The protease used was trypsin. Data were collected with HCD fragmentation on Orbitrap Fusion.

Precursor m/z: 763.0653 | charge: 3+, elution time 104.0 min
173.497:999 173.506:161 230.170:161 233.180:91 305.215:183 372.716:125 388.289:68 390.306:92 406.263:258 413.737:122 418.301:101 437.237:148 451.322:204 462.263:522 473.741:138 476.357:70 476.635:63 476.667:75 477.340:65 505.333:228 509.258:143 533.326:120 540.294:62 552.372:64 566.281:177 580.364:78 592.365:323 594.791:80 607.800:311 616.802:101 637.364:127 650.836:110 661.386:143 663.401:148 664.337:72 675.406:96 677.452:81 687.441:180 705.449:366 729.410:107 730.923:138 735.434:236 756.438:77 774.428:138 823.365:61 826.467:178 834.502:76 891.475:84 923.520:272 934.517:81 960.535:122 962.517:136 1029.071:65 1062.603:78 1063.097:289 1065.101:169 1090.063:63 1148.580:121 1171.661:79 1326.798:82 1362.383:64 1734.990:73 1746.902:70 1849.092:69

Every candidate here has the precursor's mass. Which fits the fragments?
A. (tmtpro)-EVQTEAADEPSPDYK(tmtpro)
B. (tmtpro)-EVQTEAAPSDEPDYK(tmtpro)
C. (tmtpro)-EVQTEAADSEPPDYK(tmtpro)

Selected: C, (tmtpro)-EVQTEAADSEPPDYK(tmtpro).

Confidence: probable, 90%
Ion assignments:
y1	451.322
y3	729.410
y4	826.467
y4(2+)	413.737
y5	923.520
y5(2+)	462.263
b2	533.326
b3	661.386
b5	891.475
b6	962.517
b8	1148.580
a1	406.263
a2	505.333
a6	934.517
whole tag	305.215